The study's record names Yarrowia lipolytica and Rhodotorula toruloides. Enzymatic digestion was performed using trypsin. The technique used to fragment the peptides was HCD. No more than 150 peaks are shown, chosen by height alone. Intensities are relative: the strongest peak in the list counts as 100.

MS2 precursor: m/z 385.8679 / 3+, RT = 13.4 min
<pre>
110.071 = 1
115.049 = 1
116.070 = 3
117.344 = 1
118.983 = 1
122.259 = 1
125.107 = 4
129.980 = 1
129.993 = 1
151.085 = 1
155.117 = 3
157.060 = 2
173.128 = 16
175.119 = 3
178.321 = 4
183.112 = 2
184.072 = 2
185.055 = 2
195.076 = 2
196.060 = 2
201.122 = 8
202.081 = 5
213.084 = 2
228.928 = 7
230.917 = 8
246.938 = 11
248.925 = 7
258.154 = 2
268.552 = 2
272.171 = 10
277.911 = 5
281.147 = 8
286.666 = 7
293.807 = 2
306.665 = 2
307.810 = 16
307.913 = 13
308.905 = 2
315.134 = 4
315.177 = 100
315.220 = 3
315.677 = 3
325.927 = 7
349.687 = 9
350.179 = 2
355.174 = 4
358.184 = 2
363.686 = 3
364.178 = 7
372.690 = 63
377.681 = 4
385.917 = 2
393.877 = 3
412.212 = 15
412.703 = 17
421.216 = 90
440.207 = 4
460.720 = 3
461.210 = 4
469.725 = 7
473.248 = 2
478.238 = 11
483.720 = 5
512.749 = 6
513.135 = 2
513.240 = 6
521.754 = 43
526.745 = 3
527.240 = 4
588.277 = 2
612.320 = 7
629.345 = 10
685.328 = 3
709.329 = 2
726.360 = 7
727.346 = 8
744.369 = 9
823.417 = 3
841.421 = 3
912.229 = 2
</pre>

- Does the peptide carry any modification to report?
  Yes, the following: deamidation on N5.

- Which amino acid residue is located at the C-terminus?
  R, arginine.

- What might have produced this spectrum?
  - LSNPN[+0.9840]GGSRPR [99%]

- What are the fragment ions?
  y1 +R: 175.119
y2 +P: 272.171
y4++ +SR: 258.154
y5++ +G: 286.666
y6 +G: 629.345
y6++: 315.177
y7 +N[+0.9840]: 744.369
y7++: 372.690
y8 +P: 841.421
y8++: 421.216
y8+++: 281.147
y9++ +N: 478.238
y10++ +S: 521.754
b2 +LS: 201.122
b5 +NPN[+0.9840]: 527.240
y6-NH3: 612.320
y6-NH3++: 306.665
y7-H2O: 726.360
y7-NH3: 727.346
y7-H2O++: 363.686
y7-NH3++: 364.178
y8-H2O: 823.417
y8-NH3++: 412.703
y9-NH3++: 469.725
y10-H2O++: 512.749
y10-NH3++: 513.240
b2-H2O: 183.112
a2: 173.128
internal-GG: 115.049
internal-SN-H2O: 184.072
internal-SN: 202.081
internal-PN[+0.9840]: 213.084
internal-GGSR: 358.184
y6++ isotope: 315.677